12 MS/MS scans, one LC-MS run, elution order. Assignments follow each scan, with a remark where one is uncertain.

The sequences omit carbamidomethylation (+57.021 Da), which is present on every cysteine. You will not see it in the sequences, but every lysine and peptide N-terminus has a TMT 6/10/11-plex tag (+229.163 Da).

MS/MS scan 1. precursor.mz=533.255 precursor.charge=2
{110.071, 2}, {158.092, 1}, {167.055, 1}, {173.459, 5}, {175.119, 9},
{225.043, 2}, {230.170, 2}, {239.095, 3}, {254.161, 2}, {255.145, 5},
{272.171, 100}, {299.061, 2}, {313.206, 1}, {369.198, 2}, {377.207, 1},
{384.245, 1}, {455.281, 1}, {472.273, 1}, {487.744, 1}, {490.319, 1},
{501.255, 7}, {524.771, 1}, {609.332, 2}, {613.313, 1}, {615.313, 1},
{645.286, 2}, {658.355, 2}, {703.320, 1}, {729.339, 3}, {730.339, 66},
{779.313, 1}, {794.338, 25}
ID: GM[Oxidation]DMNPR (very low, 30%) or GMDM[Oxidation]NPR (very low, 10%)
These differ only in where the modification sits.
Assignments under the best match:
ion	m/z
y(2)	272.171
b(5)-CH4SO	730.339
b(5)	794.338
y(1)	175.119
precursor-CH4SO^2	501.255
y(2)-NH3	255.145
cleaved tag	230.170
y(2)-H2O	254.161
y(1)-NH3	158.092
y(6)	779.313

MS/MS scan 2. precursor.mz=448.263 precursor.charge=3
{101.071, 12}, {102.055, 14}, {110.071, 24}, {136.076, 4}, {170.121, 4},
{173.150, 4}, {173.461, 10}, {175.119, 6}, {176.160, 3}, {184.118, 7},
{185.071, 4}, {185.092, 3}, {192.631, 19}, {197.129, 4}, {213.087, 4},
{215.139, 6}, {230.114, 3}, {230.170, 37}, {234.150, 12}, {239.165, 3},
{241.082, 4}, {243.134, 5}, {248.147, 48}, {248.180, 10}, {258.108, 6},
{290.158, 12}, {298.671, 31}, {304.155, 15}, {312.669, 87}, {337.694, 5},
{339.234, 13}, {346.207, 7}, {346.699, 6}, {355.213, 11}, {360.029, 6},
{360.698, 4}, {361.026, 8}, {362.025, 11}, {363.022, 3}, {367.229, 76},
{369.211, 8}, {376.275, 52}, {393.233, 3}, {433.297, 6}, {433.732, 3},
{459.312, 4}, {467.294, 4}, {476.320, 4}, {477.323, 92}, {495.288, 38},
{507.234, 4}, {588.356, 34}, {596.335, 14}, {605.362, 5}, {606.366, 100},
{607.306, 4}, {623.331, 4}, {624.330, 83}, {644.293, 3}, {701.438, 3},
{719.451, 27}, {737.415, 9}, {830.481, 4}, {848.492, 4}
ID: HQEIETK (high, 99%)
Organism: Homo sapiens
Stretches of unproven order: none
Assignments:
ion	m/z
y(3)	606.366
y(2)	477.323
b(3)^2	312.669
b(3)	624.330
b(1)	367.229
y(1)	376.275
b(2)^2	248.147
b(2)	495.288
cleaved tag	230.170
y(3)-H2O	588.356
y(4)	719.451
imm H	110.071
b(3)-NH3^2	304.155
imm E	102.055
a(3)	596.335
a(1)	339.234
imm Q	101.071
b(4)	737.415
b(4)^2	369.211
b(1)^2	184.118
internal-EI-CO	215.139
internal-QE	258.108
internal-EI	243.134
a(2)	467.294
y(5)	848.492
b(3)-NH3	607.306
b(4)-NH3^2	360.698
y(2)-H2O	459.312
y(5)-H2O	830.481
y(4)-H2O	701.438
b(5)^2	433.732
y(2)^2	239.165
internal-QE-CO	230.114

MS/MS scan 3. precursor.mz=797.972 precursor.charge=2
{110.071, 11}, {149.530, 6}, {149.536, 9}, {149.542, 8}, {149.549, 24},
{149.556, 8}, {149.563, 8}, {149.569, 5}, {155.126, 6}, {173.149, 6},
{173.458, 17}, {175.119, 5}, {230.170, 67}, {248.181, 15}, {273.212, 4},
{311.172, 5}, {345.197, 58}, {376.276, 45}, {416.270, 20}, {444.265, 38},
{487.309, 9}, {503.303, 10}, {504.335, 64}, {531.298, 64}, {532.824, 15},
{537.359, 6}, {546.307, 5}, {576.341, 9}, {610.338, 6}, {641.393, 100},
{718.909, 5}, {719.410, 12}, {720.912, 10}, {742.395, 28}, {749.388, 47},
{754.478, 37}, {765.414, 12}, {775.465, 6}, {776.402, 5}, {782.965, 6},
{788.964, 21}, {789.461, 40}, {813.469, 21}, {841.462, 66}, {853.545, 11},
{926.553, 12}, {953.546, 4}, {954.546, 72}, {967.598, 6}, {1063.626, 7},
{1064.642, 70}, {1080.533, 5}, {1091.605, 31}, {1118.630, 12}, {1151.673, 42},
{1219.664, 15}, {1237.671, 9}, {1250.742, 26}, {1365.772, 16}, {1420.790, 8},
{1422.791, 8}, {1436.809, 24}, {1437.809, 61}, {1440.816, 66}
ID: DVSPNVIHQK (high, 99%)
Organism: Homo sapiens
Stretches of unproven order: none
Assignments:
ion	m/z
y(3)	641.393
b(7)	954.546
y(7)	1064.642
cleaved tag	230.170
b(6)	841.462
y(2)	504.335
b(3)	531.298
b(1)	345.197
y(1)	376.276
y(8)	1151.673
precursor-NH3^2	789.461
b(2)	444.265
y(4)	754.478
b(8)	1091.605
b(5)	742.395
y(9)	1250.742
a(6)	813.469
precursor-H2O^2	788.964
a(2)	416.270
y(7)^2	532.824
b(9)	1219.664
a(7)	926.553
y(5)	853.545
imm H	110.071
a(3)	503.303
y(2)-NH3	487.309
y(8)^2	576.341
y(6)	967.598
b(9)^2	610.338
b(8)^2	546.307
internal-PNV	311.172

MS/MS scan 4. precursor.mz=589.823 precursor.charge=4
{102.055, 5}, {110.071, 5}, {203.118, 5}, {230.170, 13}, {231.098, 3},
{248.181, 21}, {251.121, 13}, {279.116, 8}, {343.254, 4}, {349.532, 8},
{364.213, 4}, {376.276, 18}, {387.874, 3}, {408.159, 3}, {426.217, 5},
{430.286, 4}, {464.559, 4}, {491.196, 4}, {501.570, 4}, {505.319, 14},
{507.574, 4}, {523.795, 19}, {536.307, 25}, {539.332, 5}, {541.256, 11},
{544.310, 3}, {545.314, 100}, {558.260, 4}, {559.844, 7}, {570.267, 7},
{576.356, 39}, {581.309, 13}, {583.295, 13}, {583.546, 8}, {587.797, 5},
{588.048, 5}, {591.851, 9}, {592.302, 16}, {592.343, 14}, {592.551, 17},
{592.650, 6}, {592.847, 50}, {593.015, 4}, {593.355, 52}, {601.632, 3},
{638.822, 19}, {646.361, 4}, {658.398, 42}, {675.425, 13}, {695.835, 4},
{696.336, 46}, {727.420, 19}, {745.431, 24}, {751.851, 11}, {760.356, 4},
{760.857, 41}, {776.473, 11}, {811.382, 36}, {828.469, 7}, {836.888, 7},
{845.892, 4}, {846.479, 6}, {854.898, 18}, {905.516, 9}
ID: unknown

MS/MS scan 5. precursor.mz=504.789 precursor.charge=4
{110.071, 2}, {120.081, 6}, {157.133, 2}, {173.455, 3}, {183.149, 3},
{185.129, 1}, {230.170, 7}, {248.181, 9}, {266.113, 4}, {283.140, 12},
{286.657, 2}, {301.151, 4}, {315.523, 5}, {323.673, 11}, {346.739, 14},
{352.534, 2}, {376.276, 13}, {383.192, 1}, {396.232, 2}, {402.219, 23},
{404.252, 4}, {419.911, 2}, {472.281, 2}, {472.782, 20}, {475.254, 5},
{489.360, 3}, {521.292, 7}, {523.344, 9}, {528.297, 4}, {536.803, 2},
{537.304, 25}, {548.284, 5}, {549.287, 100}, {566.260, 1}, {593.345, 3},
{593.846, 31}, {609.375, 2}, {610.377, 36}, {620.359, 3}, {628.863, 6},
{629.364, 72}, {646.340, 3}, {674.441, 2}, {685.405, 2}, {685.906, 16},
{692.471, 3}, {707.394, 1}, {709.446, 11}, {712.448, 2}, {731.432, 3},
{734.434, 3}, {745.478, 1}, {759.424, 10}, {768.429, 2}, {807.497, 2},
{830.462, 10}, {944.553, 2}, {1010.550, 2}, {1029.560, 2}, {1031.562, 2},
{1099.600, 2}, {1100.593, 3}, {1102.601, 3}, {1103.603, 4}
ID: no peptide assigned

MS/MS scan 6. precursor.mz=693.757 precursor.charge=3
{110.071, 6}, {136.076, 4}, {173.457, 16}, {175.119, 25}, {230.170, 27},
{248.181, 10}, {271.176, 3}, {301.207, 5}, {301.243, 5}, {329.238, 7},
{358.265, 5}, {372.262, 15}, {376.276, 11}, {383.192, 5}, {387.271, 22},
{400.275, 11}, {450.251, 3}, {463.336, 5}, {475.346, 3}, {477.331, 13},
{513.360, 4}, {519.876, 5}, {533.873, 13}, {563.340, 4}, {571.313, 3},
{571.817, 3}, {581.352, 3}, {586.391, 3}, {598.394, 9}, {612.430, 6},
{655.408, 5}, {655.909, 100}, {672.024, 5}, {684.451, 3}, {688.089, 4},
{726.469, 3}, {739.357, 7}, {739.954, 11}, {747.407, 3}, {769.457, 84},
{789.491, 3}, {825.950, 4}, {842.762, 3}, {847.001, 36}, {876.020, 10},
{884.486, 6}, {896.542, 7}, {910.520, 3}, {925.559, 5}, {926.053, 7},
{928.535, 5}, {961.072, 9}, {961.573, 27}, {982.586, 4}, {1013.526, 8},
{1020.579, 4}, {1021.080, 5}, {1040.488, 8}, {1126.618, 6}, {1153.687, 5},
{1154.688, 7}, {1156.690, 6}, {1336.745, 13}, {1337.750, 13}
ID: VGKPLIEDPAVDVIR (high, 99%)
Organism: Homo sapiens
Stretches of unproven order: G2-K3, P4-L5, P9-A10
Assignments:
ion	m/z
b(8)^2	655.909
y(7)	769.457
b(12)^2	847.001
cleaved tag	230.170
y(1)	175.119
y(3)	387.271
b(3)^2	372.262
b(6)^2	533.873
b(5)^2	477.331
y(12)+i	1337.750
y(12)	1336.745
b(10)^2	739.954
y(14)^2	876.020
b(7)^2	598.394
y(9)	1013.526
b(13)^2	896.542
b(1)	329.238
y(8)	884.486
y(10)	1126.618
a(1)	301.243
a(2)	358.265
internal-DPAV	383.192
precursor-NH3^3	688.089
b(11)^2	789.491
y(2)-NH3	271.176
Probably co-isolated: VALVNDSLSDVTSTTSSR, 3+, precursor 694.37. Ions: b(2) 400.275, b(3) 513.360, b(4) 612.430, b(5) 726.469, y(7) 739.357, b(7) 928.535, y(10) 1040.488

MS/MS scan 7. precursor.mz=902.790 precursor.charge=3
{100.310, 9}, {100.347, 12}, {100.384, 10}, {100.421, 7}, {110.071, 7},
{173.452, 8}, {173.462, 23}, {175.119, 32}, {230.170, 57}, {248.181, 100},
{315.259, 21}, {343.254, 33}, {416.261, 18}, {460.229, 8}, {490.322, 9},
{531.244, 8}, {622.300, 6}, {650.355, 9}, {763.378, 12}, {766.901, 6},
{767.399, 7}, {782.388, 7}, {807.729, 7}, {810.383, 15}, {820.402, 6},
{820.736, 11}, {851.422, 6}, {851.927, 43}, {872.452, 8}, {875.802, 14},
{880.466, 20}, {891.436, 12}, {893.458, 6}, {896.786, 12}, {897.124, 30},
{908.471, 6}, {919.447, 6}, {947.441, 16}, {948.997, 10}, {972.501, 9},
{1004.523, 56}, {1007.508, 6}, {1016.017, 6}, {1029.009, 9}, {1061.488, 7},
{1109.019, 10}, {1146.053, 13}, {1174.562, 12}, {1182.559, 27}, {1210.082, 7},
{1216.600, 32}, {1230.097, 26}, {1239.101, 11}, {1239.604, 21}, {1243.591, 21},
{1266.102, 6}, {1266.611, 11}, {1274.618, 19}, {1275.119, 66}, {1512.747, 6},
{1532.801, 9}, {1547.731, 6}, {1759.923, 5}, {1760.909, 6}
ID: no confident match

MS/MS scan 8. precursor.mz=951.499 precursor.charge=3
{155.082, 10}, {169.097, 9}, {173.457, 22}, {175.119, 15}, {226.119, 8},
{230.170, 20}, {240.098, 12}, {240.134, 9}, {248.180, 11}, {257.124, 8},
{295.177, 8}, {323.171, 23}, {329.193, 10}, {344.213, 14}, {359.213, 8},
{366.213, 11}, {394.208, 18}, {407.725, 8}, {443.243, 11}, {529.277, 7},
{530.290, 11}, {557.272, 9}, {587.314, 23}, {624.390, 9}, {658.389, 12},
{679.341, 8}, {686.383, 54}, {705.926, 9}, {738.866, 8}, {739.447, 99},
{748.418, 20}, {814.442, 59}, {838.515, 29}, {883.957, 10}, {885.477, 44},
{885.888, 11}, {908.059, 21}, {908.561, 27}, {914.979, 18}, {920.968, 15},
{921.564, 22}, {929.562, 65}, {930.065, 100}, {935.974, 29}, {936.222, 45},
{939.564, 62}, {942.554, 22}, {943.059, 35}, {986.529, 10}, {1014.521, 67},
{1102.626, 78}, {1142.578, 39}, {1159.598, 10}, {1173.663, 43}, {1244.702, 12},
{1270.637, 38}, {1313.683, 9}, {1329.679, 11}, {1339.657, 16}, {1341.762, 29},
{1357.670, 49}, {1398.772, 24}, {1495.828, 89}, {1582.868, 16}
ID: NWGVQAEQQSPGPAAYTVPSLLGPR (high, 99%)
Organism: Homo sapiens
Stretches of unproven order: P19-L22, G23-P24
Assignments:
ion	m/z
y(7)	739.447
y(15)	1495.828
y(10)	1102.626
b(7)	1014.521
y(9)	939.564
b(5)	814.442
b(4)	686.383
b(10)	1357.670
b(6)	885.477
y(11)	1173.663
b(8)	1142.578
b(9)	1270.637
y(13)	1341.762
y(8)	838.515
y(14)	1398.772
b(3)	587.314
internal-PGPA	323.171
y(15)^2	748.418
cleaved tag	230.170
internal-PGPAA	394.208
b(10)-H2O	1339.657
y(16)	1582.868
y(1)	175.119
b(1)	344.213
a(4)	658.389
y(12)	1244.702
a(10)	1329.679
b(2)	530.290
a(7)	986.529
y(3)	329.193
internal-PG	155.082
internal-PAA	240.134
internal-PA	169.097
internal-PGPAAY	557.272
internal-QQ	257.124
internal-GPA	226.119

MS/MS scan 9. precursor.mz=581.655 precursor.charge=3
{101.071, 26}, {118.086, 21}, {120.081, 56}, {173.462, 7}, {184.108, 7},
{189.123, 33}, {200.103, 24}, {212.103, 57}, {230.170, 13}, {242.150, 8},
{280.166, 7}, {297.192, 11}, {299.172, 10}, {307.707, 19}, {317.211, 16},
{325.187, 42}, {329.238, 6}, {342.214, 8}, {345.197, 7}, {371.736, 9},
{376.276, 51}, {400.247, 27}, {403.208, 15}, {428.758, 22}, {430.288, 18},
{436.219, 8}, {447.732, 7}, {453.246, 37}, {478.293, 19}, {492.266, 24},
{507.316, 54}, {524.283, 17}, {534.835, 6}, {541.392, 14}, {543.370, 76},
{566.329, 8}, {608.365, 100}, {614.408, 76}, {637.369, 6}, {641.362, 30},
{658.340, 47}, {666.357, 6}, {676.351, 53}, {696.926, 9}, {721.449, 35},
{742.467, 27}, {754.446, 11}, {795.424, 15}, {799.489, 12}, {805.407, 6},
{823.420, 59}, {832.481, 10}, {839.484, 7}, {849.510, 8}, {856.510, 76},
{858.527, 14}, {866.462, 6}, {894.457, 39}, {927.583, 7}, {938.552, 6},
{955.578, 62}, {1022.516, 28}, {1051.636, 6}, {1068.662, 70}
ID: DFPSFAQLTMK (high, 99%)
Organism: Homo sapiens
Stretches of unproven order: P3-S4
Assignments:
ion	m/z
y(3)	608.365
b(5)	823.420
imm F	120.081
y(2)	507.316
b(4)	676.351
y(1)	376.276
b(4)-H2O	658.340
b(6)	894.457
y(4)	721.449
b(7)	1022.516
imm Q	101.071
b(2)	492.266
a(5)	795.424
cleaved tag	230.170
y(5)-NH3	832.481
y(5)	849.510
b(1)	345.197
b(5)-H2O	805.407
a(6)	866.462

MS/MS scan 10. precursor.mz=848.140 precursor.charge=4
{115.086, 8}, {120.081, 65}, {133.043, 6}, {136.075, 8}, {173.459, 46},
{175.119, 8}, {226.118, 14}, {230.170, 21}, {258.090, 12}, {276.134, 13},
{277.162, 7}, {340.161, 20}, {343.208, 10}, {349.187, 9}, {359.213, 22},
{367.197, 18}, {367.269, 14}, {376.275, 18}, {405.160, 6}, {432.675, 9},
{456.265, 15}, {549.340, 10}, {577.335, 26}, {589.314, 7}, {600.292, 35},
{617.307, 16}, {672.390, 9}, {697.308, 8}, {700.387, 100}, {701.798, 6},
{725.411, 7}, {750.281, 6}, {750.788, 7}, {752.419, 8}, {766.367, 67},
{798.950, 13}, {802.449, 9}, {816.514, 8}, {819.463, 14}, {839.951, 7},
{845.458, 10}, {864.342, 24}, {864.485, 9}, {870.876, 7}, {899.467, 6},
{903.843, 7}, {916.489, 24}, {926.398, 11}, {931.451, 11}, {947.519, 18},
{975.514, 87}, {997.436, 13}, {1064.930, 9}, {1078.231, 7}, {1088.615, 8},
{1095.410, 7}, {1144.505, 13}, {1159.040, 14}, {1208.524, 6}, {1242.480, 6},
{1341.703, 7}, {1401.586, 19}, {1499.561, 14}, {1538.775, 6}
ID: no peptide assigned

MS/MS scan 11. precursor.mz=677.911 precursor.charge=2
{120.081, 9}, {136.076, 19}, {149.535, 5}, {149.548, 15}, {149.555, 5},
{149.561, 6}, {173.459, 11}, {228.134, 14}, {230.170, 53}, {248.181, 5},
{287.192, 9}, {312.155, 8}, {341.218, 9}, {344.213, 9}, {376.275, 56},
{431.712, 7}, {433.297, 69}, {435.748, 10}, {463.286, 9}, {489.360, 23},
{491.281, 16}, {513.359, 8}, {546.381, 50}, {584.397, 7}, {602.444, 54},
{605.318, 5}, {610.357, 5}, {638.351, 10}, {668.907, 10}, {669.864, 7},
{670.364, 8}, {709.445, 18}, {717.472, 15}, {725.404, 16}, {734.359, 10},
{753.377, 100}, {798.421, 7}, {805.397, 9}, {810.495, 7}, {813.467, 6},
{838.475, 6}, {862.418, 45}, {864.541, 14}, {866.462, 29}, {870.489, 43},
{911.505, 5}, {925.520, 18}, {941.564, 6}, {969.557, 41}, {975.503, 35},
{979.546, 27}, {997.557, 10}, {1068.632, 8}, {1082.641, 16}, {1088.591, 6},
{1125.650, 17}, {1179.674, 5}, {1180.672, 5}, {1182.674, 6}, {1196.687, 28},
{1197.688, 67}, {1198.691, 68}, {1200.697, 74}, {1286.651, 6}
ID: GGFFDILK (high, 99%)
Organism: Homo sapiens
Stretches of unproven order: none
Assignments:
ion	m/z
b(5)	753.377
y(1)	376.275
y(3)	602.444
cleaved tag	230.170
b(6)	866.462
b(7)	979.546
y(2)	489.360
b(3)	491.281
y(4)	717.472
y(5)	864.541
b(4)	638.351
precursor-H2O^2	668.907
a(3)	463.286
b(1)	287.192
b(2)	344.213
imm F	120.081
y(7)	1068.632
a(4)	610.357

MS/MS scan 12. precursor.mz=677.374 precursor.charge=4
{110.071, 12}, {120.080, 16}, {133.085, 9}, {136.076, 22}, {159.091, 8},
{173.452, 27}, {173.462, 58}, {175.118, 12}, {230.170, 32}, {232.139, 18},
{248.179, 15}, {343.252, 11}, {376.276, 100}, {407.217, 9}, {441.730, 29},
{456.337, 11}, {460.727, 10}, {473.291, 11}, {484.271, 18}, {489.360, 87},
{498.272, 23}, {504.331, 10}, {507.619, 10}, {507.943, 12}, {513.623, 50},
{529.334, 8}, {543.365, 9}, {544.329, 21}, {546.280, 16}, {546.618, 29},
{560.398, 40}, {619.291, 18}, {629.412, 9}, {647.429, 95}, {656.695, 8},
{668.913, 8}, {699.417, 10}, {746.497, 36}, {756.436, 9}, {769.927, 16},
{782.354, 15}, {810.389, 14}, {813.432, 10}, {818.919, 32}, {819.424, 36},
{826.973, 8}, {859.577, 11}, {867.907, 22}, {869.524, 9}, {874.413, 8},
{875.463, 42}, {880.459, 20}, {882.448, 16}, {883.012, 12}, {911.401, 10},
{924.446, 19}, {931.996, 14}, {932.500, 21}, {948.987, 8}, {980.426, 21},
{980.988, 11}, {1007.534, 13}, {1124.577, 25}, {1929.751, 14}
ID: unassigned

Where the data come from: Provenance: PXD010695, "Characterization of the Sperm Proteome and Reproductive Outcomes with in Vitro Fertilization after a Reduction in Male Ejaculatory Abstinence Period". The origin of the sample is Homo sapiens. The study asks why semen from a short ejaculatory abstinence gives better sperm quality and IVF outcomes. Normal men gave a semen sample after 3–7 days of abstinence and a second one after 1–3 hours, and sperm proteomes and protein lysine modifications were compared between the two abstinence periods. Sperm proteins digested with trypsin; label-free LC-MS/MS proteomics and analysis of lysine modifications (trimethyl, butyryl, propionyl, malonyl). Sample details: material: sperm from semen; clinical group: normal. Proteolysis was carried out with trypsin. The peptide ions were fragmented by HCD; the mass spectrometer was Orbitrap Fusion.